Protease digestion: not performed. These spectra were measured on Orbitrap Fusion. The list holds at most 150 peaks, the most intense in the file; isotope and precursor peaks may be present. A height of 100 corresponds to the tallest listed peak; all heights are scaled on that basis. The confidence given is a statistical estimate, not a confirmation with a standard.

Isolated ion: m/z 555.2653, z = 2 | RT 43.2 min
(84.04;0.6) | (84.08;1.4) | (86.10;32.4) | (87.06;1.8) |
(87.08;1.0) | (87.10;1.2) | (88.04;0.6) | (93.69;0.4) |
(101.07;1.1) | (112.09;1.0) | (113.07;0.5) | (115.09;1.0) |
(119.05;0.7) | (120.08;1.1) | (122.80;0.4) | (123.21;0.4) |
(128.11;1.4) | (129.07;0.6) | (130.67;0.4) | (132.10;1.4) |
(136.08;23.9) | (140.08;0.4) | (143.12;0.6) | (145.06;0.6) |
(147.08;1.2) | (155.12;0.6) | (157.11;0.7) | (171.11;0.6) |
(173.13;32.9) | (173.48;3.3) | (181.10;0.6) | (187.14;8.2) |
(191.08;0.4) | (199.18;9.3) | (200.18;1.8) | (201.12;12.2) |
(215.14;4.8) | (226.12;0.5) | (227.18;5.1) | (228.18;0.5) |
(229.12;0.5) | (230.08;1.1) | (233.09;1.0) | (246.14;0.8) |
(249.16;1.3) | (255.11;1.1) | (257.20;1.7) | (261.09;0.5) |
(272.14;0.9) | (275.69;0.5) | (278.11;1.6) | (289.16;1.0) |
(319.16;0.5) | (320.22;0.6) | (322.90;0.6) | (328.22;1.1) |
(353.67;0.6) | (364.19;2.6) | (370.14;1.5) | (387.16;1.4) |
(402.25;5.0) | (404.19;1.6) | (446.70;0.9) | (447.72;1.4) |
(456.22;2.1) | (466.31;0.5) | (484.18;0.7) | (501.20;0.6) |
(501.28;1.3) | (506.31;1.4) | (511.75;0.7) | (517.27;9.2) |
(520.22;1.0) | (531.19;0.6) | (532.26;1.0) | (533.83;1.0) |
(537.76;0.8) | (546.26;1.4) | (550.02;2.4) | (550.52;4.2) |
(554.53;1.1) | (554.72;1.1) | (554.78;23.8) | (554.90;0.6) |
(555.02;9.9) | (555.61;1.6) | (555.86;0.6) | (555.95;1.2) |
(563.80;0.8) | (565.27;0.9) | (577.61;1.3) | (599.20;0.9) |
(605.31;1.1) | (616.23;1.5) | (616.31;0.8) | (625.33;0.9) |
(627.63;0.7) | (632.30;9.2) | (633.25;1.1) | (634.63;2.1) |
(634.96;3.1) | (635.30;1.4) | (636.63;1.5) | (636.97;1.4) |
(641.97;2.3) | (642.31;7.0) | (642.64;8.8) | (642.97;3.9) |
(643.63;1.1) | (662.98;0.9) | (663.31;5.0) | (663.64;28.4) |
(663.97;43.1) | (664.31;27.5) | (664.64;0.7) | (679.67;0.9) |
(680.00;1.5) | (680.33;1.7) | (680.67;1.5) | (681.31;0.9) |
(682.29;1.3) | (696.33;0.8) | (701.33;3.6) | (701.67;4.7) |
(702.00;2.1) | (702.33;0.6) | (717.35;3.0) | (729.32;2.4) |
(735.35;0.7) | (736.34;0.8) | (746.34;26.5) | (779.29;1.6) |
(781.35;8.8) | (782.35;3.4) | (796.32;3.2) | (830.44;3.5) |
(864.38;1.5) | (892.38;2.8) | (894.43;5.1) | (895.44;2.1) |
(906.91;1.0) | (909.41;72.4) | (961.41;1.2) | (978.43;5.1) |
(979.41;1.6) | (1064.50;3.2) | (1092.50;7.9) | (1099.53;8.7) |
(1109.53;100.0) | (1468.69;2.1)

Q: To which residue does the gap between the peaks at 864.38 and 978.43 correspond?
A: The spacing of 114.05 matches asparagine (N), whose residue mass is 114.04.

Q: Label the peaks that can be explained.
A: y1 132.10; y2 246.14; y3 402.25; y4 517.27; y5 632.30; y6 746.34; y7 909.41; y8++ 511.75; b2 201.12; b3 364.19; b7 864.38; b8 978.43; y2-NH3 229.12; y6-NH3 729.32; y7-NH3 892.38; y7-NH3++ 446.70; a2 173.13; precursor-H2O++ 546.26; precursor 1109.53; DDR internal 387.16; NDDR internal 501.20; Imm-L/I 86.10; Imm-N 87.06; Imm-D 88.04; Imm-R-NH3 112.09; Imm-Y 136.08; Imm-L/I iso1 87.10

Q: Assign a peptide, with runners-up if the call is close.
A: {"SLYNDDRNL": "99%"}
Probable second peptide in the scan: TLITDGM[Oxidation]RSV, charge 2, m/z 554.79; its peaks: b2 215.14; b3 328.22; y5 565.27; y7 781.35; y8 894.43